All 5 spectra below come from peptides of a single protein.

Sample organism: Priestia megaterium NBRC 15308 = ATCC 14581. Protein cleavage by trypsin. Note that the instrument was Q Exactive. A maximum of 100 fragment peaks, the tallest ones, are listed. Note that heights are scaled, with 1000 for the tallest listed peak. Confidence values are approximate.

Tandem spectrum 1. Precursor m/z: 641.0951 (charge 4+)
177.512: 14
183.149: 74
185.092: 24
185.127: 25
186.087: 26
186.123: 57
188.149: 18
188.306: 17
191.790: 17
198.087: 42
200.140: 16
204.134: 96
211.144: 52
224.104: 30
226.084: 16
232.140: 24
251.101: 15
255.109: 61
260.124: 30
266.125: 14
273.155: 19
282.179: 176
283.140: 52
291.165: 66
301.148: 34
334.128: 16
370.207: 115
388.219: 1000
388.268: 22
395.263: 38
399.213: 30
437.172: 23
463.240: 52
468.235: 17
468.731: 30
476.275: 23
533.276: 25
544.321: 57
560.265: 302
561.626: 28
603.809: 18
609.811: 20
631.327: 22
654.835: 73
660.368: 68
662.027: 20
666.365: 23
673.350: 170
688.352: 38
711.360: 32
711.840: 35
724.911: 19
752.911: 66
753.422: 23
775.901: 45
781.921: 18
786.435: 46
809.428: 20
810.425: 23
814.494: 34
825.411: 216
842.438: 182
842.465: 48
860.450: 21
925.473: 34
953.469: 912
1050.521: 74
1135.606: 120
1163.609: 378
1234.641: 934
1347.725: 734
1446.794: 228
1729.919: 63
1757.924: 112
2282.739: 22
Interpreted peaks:
ion	m/z
y(4)	388.219
b(11)	1234.641
b(8)	953.469
b(12)	1347.725
b(10)	1163.609
y(6)	560.265
b(13)	1446.794
b(7)	825.411
int PIA	282.179
y(7)	673.350
a(10)	1135.606
y(4)-H2O	370.207
b(18)-H2O	1757.924
y(2)	204.134
int PI-CO	183.149
b(9)	1050.521
y(3)	291.165
y(2)-H2O	186.123
int PI	211.144
y(8)	786.435
int PIAL	395.263
b(6)	688.352
a(8)	925.473
int IA	185.127
int PS	185.092
b(5)	631.327
b(16)^2	809.428
y(3)-H2O	273.155
b(8)-H2O^2	468.235
int HQ	266.125
Putative peptide: RFQQAGHQPIALVGGGTGLIGDPSGK
Conf.: 99%

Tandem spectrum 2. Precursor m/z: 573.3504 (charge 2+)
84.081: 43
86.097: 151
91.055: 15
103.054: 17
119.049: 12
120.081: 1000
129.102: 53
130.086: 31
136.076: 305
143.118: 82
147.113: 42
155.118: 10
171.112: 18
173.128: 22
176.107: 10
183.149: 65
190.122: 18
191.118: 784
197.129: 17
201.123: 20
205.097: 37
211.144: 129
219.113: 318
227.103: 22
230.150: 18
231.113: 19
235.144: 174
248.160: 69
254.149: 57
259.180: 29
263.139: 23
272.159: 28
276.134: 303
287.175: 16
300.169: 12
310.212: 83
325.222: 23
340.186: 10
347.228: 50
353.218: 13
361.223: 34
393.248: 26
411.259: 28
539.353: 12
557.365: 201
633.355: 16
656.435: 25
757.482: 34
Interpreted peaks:
ion	m/z
immonium F	120.081
a(2)	191.118
b(2)	219.113
b(3)	276.134
y(5)	557.365
immonium L/I	86.097
int PL	211.144
int VPL	310.212
int GL-CO	143.118
y(2)	248.160
int PL-CO	183.149
int GLT-H2O	254.149
y(1)-H2O	129.102
y(3)	347.228
immonium K-NH3	84.081
y(1)	147.113
int FG	205.097
y(7)	757.482
y(1)-NH3	130.086
int GLT	272.159
int LTVP	411.259
y(6)	656.435
int TV-CO	173.128
int TV	201.123
int GL	171.112
y(2)-H2O	230.150
int VP	197.129
y(5)-H2O	539.353
Putative peptide: AFGLTVPLVTK
Conf.: 99%

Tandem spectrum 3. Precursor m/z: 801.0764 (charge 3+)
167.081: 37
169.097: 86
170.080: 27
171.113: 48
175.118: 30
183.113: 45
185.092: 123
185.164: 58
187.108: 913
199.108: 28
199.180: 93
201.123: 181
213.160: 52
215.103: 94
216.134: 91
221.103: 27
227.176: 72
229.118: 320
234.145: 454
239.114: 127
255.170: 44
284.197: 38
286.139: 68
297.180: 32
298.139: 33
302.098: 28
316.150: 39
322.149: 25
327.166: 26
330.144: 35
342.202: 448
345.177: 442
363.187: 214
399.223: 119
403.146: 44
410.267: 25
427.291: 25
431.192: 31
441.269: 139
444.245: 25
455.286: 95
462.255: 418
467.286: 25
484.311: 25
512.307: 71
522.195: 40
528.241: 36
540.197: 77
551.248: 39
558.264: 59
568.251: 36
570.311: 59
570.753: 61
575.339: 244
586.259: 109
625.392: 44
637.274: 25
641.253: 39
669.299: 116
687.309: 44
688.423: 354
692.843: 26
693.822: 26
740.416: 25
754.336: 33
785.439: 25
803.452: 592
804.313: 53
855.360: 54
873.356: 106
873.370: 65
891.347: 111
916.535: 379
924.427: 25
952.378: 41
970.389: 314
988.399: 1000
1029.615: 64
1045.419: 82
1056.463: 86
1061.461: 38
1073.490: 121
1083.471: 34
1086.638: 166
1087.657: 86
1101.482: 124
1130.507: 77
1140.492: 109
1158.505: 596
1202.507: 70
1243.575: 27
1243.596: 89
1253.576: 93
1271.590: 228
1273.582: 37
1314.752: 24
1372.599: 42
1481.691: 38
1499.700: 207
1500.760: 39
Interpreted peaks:
ion	m/z
a(2)	187.108
y(7)	803.452
y(2)	234.145
int LID	342.202
y(3)-H2O	345.177
y(4)	462.255
y(8)	916.535
y(6)	688.423
y(5)	575.339
y(3)	363.187
y(10)	1086.638
int DLLV	441.269
int DIGL	399.223
int PSYTH	586.259
int LIDL	455.286
b(2)	215.103
y(2)-H2O	216.134
int DIG	286.139
y(9)	1029.615
int TGED	403.146
int PSYTHT	687.309
b(13)	1372.599
int VES	316.150
int IGL	284.197
int VES-H2O	298.139
int GED	302.098
y(4)-H2O	444.245
y(7)-H2O	785.439
y(12)	1314.752
Putative peptide: DVPSYTHTGEDIGLIDLLVESK
Conf.: 99%

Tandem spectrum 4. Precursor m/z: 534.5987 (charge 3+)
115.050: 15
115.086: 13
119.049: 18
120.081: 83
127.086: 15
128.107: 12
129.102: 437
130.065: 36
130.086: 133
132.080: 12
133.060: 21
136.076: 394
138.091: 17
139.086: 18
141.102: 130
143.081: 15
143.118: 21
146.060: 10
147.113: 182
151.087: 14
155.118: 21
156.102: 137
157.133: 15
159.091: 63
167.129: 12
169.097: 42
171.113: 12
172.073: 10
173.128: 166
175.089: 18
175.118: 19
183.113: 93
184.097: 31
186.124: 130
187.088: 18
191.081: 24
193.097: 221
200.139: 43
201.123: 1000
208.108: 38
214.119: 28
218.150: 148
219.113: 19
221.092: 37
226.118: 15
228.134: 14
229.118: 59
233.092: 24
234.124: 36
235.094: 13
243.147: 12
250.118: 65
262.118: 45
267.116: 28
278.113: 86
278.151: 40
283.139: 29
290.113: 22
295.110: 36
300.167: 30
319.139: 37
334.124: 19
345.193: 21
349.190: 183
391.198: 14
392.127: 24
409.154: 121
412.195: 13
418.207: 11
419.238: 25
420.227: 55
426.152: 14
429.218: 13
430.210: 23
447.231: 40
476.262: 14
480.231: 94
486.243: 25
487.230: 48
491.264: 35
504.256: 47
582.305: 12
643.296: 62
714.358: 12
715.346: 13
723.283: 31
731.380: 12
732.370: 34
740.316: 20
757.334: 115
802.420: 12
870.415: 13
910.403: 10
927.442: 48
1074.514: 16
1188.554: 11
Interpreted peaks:
ion	m/z
a(2)	201.123
y(1)-H2O	129.102
immonium Y	136.076
y(3)	349.190
y(1)	147.113
y(2)	218.150
y(1)-NH3	130.086
int GK	186.124
int NYM	409.154
y(6)	757.334
y(4)	480.231
int NY	278.113
immonium F	120.081
int NY-CO	250.118
y(5)	643.296
b(2)	229.118
y(8)	927.442
int NF	262.118
y(2)-H2O	200.139
int GKNF	447.231
int NFG	319.139
int NF-CO	234.124
int YM	295.110
b(7)	732.370
int GKN	300.167
int YM-CO	267.116
int IG-CO	143.118
y(6)-NH3	740.316
int MMA	334.124
y(9)	1074.514
int INY	391.198
int IN	228.134
int YMM	426.152
y(7)	870.415
b(7)-NH3	715.346
int IG	171.113
b(7)-H2O	714.358
int KN	243.147
y(10)	1188.554
Putative peptide: DIGKNFGINYMMAK
Conf.: 99%

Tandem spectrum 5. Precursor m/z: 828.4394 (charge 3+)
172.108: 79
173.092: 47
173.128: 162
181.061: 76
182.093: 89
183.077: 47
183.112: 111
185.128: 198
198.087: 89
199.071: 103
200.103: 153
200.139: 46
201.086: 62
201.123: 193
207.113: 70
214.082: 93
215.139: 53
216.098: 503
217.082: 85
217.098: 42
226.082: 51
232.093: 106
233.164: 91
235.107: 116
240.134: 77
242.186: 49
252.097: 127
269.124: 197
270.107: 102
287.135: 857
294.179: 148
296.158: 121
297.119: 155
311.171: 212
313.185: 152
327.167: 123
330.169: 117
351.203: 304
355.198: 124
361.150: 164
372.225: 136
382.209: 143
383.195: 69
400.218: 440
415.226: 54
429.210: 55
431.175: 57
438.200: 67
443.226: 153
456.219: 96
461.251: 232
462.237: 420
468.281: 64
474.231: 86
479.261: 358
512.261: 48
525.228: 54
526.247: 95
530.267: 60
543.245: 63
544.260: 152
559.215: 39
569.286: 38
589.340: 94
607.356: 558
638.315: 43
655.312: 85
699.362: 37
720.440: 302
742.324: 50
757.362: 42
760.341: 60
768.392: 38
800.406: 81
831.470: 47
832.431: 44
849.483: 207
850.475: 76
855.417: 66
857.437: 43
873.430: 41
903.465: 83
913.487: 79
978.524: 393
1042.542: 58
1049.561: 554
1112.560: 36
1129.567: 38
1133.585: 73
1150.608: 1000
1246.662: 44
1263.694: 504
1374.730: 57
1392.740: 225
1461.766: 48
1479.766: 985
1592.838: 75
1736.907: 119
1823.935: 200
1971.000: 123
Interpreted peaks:
ion	m/z
y(10)	1150.608
y(13)	1479.766
int SQA	287.135
y(5)	607.356
y(9)	1049.561
y(11)	1263.694
int SQ	216.098
b(4)	400.218
y(4)-NH3	462.237
y(8)	978.524
y(4)	479.261
y(3)	351.203
y(6)	720.440
y(4)-H2O	461.251
y(12)	1392.740
b(3)-H2O	311.171
y(7)	849.483
y(17)	1823.935
int AL	185.128
int SQA-H2O	269.124
b(2)	201.123
a(2)	173.128
int QA	200.103
int QAL	313.185
y(2)	294.179
b(4)-H2O	382.209
a(4)	372.225
y(18)	1971.000
y(16)	1736.907
int FS	235.107
b(2)-H2O	183.112
int SGS	232.093
int SE-H2O	199.071
int SGS-H2O	214.082
int SQ-H2O	198.087
int SE	217.082
y(17)-H2O^2	903.465
int QA-CO	172.108
y(4)^2	240.134
y(14)	1592.838
y(10)-NH3	1133.585
int FS-CO	207.113
b(4)-NH3	383.195
int AE	201.086
y(19)^2	1042.542
y(12)-H2O	1374.730
int TAEE	431.175
int LT	215.139
int IK	242.186
y(13)-H2O	1461.766
y(7)-H2O	831.470
int TA	173.092
int AE-H2O	183.077
y(11)-NH3	1246.662
int FS-H2O	217.098
Putative peptide: ISQALFSGSISELTAEEIKQGFK
Conf.: 99%

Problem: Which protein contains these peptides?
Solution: Tyrosine--tRNA ligase (tyrS, A0A0B6ASW1).

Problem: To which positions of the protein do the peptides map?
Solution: RFQQAGHQPIALVGGGTGLIGDPSGK (57-82), DIGKNFGINYMMAK (138-151), AFGLTVPLVTK (215-225), ISQALFSGSISELTAEEIKQGFK (318-340), DVPSYTHTGEDIGLIDLLVESK (341-362).

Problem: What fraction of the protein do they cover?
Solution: 96 of the 419 residues, or 23%.